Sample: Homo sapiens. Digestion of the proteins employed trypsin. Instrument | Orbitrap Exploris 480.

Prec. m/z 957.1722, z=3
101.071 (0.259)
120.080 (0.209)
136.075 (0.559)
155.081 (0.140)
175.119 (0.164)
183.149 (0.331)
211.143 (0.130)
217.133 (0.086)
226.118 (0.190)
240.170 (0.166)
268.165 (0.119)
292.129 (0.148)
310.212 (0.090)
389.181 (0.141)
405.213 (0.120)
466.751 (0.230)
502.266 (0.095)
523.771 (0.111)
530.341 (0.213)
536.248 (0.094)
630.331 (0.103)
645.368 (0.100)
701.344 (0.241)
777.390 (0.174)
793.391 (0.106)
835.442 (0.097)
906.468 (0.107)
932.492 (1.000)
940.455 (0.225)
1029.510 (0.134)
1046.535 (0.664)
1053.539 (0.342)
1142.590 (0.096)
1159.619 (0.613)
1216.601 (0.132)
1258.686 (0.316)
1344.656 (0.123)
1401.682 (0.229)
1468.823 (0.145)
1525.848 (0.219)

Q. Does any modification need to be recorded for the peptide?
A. Reportable modification: yes; oxidation to kynurenine on W18.

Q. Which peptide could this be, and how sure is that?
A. FPQYLQYLYQGPIVLNPW(kyn)DQVKR (0.85) or something unlisted (0.15)

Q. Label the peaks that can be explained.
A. 932.49 (y7), 1046.54 (y8), 1159.62 (y9), 136.08 (Y immonium), 1053.54 (b8), 183.15 (PI-CO internal), 1258.69 (y10), 101.07 (Q immonium), 466.75 (y7(2+)), 1401.68 (b11), 940.46 (b7), 1525.85 (y13), 530.34 (y4), 120.08 (F immonium), 226.12 (PQ internal), 777.39 (b6), 175.12 (y1), 292.13 (QY internal), 1468.82 (y12), 389.18 (PQY internal), 155.08 (GP internal), 1029.51 (y8-NH3), 1216.60 (b9), 211.14 (PI internal), 1344.66 (b10), 405.21 (QYL internal), 268.17 (GPI internal), 523.77 (y8(2+)), 793.39 (PQYLQY internal), 645.37 (y5), 835.44 (y6), 1142.59 (y9-NH3), 502.27 (PQYL internal), 536.25 (b4), 310.21 (PIV internal), 217.13 (a2)

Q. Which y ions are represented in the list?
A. y1, y4, y5, y6, y7, y8, y9, y10, y12 and y13.